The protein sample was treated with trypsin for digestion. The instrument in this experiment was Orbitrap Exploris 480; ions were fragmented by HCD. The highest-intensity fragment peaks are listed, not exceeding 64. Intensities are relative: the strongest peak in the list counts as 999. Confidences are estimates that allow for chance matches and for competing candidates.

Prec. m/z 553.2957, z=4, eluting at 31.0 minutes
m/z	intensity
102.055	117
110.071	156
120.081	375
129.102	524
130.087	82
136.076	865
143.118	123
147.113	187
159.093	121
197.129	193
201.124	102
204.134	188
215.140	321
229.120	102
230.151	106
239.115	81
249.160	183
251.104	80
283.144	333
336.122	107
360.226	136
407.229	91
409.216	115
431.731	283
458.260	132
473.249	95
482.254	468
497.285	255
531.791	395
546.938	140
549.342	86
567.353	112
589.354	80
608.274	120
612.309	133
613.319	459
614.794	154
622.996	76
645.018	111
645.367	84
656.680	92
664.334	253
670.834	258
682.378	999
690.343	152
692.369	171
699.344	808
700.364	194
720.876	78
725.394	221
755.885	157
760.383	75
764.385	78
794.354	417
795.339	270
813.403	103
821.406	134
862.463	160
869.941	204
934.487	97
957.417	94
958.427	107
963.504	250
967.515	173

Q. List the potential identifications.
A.
  ELTKLDIGDYVTHIDHGVGK 0.99

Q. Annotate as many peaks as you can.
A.
147.11	y1
204.13	y2
360.23	y4
497.29	y5
612.31	y6
725.39	y7
862.46	y8
431.73	y8^2
963.50	y9
482.25	y9^2
531.79	y10^2
613.32	y11^2
409.22	y11^3
670.83	y12^2
699.34	y13^2
755.89	y14^2
813.40	y15^2
869.94	y16^2
623.00	y17^3
656.68	y18^3
129.10	y1-18
130.09	y1-17
473.25	y9-18^2
690.34	y13-18^2
567.35	b5-18
682.38	b6-18
967.52	b9-18
102.06	a1
215.14	a2
201.12	int(VT)
229.12	int(LD)
230.15	int(TK)
239.12	int(TH)
336.12	int(GDY)
458.26	int(TKLD)
110.07	immonium H
136.08	immonium Y